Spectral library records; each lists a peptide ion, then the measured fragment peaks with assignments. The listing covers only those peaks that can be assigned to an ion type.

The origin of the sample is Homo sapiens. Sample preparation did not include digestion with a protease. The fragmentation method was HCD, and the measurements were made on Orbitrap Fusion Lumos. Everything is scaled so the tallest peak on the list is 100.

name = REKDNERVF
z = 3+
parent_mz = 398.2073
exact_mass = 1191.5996
mz	int	label
112.087	11	R-NH3 immonium
120.081	100	F immonium
166.086	61	y(1)
256.135	31	b(4)-H2O++
265.140	23	b(4)++
286.152	31	b(2)
392.533	14	parent-NH3+++
414.244	23	b(3)
421.256	32	y(3)
456.220	41	b(7)-NH3++
464.733	34	b(7)++
511.264	9	b(4)-H2O
529.273	34	b(4)
532.289	13	y(4)-H2O
550.299	46	y(4)
664.342	39	y(5)
779.367	14	y(6)
//
How sure: 0.99

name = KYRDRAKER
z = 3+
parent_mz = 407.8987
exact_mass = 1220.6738
mz	int	label
175.119	30	y(1)
321.688	4	y(5)-NH3++
330.201	34	y(5)++
387.713	8	y(6)++
401.896	36	parent-H2O+++
402.224	100	parent-NH3+++
457.253	11	y(7)-NH3++
503.293	10	y(4)
515.281	5	b(8)-H2O++
515.783	5	b(8)-H2O++ isotope
524.289	16	b(8)++
538.784	52	y(8)-NH3++
563.294	10	b(4)
//
How sure: 0.98

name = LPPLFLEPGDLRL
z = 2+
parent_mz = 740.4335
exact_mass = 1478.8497
mz	int	label
120.081	26	F immonium
183.149	29	a(2)
211.144	23	b(2)
308.195	15	b(3)
401.287	20	y(3)
568.350	17	b(5)
670.389	36	y(6)
683.892	61	y(12)++
684.395	66	y(12)++ isotope
799.428	22	y(7)
912.517	21	y(8)
1059.581	28	y(9)
1269.720	100	y(11)
//
How sure: 0.99